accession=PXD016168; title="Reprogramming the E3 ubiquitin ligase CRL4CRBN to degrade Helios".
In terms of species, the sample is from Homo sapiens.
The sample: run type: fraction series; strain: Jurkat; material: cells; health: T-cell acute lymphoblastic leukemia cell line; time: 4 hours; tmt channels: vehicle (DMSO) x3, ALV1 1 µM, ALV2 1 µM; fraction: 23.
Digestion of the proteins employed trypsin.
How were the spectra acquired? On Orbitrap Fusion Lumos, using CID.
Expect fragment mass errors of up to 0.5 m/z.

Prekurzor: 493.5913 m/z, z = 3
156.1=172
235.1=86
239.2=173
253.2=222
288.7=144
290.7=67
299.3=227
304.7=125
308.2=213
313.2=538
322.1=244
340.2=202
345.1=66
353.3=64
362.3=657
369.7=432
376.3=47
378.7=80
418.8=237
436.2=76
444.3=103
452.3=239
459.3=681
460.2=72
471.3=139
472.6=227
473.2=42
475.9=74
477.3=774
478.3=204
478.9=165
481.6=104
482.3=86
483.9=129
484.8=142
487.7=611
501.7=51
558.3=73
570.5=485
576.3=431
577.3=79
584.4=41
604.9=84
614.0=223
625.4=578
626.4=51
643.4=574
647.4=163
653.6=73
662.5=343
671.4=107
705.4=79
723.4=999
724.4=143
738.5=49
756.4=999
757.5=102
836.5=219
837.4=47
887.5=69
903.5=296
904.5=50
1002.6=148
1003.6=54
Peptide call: (tmt)-DNPSIFVHSPH (0.99)
Elemental formula: C64[13C]4H100N17[15N]O19
Monoisotopic mass: 1477.7517 Da
Intensity explained: 79%
Cleavages seen: 9 of 10
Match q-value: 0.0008
Source protein: Lipopolysaccharide-responsive and beige-like anchor protein (LRBA, P50851)
Residues the ladder does not order: P3-S4
Peaks accounted for:
156.1=172 = y1
235.1=86 = y2-H2O
239.2=173 = y4^2
253.2=222 = y2
288.7=144 = y5^2
290.7=67 = ?
299.3=227 = ?
304.7=125 = ?
308.2=213 = ?
313.2=538 = ?
322.1=244 = y3-H2O or b4^2
340.2=202 = y3
345.1=66 = b1
353.3=64 = y6-H2O^2
362.3=657 = y6^2
369.7=432 = b5-H2O^2
376.3=47 = ?
378.7=80 = b5^2
418.8=237 = y7^2
436.2=76 = ?
444.3=103 = ?
452.3=239 = b6^2
459.3=681 = b2
460.2=72 = b2+i
471.3=139 = ?
472.6=227 = ?
473.2=42 = ?
475.9=74 = ?
477.3=774 = y4
478.3=204 = y4+i
478.9=165 = ?
481.6=104 = ?
482.3=86 = ?
483.9=129 = ?
484.8=142 = ?
487.7=611 = parent-H2O^3
501.7=51 = ?
558.3=73 = y5-H2O
570.5=485 = b8^2
576.3=431 = y5
577.3=79 = y5+i
584.4=41 = ?
604.9=84 = b9-H2O^2
614.0=223 = b9^2
625.4=578 = b4-H2O
626.4=51 = ?
643.4=574 = b4
647.4=163 = ?
653.6=73 = b10-H2O^2
662.5=343 = b10^2
671.4=107 = ?
705.4=79 = y6-H2O
723.4=999 = y6
724.4=143 = y6+i
738.5=49 = b5-H2O
756.4=999 = b5
757.5=102 = b5+i
836.5=219 = y7
837.4=47 = y7+i
887.5=69 = ?
903.5=296 = b6
904.5=50 = b6+i
1002.6=148 = b7
1003.6=54 = b7+i